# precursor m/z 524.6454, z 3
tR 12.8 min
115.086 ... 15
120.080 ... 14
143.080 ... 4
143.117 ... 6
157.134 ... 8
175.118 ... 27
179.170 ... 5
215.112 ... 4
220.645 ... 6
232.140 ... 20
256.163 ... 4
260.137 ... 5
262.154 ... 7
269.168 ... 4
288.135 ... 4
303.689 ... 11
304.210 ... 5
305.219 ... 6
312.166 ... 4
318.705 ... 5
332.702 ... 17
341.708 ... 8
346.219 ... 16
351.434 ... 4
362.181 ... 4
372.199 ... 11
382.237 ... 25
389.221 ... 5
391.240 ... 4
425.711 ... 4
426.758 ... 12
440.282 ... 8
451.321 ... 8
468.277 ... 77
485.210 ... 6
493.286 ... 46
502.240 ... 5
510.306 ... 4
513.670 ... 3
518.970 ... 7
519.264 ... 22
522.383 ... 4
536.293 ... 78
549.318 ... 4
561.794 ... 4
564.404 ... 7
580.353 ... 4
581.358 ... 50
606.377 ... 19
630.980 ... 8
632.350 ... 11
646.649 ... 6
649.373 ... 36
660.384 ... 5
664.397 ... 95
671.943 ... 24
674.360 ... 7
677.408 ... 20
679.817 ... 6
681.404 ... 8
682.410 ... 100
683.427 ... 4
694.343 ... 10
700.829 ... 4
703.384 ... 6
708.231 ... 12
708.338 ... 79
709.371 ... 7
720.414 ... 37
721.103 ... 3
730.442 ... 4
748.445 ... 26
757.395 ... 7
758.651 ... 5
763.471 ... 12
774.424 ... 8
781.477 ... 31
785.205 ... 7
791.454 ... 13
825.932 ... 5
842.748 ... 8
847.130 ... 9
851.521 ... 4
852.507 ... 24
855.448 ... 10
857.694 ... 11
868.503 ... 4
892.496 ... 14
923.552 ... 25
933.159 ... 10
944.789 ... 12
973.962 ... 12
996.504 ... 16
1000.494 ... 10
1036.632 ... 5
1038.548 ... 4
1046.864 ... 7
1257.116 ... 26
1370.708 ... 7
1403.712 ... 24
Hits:
  (tmtpro)-YLTVAAIFR(cit)GR, 90%
Formula: C67[13C]7H119N17[15N]2O18
Theoretical neutral mass: 1570.9156 Da
Matched intensity: 51%
Cleavages seen: 10 of 10
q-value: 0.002
Measured neutral mass: 1570.914 Da
Fragment ions: int. AA-28 = 115.086, immonium F = 120.080, int. AA = 143.080, y1 = 175.118, y2-17 = 215.112, y2 = 232.140, int. AAI = 256.163, y4-17(2+) = 260.137, int. FR(cit)G = 362.181, y3-17 = 372.199, y3 = 389.221, a1 = 440.282, b1 = 468.277, precursor-17(3+) = 518.970, y4-17 = 519.264, y4 = 536.293, b2 = 581.358, y5-17 = 632.350, y5 = 649.373, b3-18 = 664.397, b3 = 682.410, y6-17 = 703.384, y6 = 720.414, b4-18 = 763.471, y7-17 = 774.424, b4 = 781.477, y7 = 791.454, b5 = 852.507, b6 = 923.552, b7 = 1036.632

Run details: Material from Homo sapiens was analysed. Sample details: run type: fraction series; material: spinal cord tissue; extract: high-pH reversed-phase peptide fraction; fraction: 43. Digestion: trypsin. MS instrument: Orbitrap Astral | fragmentation: HCD.